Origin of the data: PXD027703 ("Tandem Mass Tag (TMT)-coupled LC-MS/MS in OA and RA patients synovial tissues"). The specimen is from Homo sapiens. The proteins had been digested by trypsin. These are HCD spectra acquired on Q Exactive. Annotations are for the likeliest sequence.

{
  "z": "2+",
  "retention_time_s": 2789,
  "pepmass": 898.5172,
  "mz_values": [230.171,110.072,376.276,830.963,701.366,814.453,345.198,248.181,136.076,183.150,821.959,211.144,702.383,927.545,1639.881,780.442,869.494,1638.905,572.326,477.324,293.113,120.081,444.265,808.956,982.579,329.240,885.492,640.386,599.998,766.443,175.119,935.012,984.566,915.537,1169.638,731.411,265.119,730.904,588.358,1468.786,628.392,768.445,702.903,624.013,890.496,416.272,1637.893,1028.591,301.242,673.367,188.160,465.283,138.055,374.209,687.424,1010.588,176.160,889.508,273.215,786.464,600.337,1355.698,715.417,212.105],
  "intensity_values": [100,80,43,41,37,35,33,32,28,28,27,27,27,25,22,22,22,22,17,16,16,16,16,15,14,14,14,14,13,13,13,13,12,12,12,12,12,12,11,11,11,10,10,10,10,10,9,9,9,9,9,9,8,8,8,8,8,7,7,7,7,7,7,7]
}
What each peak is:
y1: 376.28
y2: 477.32
y3: 640.39
y4: 768.45
y5: 869.49
y6: 982.58
b1: 345.20
b2: 444.27
b3: 572.33
b4: 701.37
b5: 814.45
b6: 927.55
b7: 1028.59
a2: 416.27
parent-H2O(2+): 889.51
immonium Y: 136.08
tag ion: 230.17
First choice: [TMT6plex]-DVQELLTQYTK[TMT6plex] [firm]
Molecular formula: C75[13C]8H136N16[15N]2O25
Monoisotopic mass: 1795.0133 Da
Backbone bonds with an ion: 10 of 10
From protein: Signal recognition particle subunit SRP54 (SRP54, P61011)
Location: 416-426
Species: Homo sapiens
Observed mass: 1795.020 Da
Stretches of unproven order: none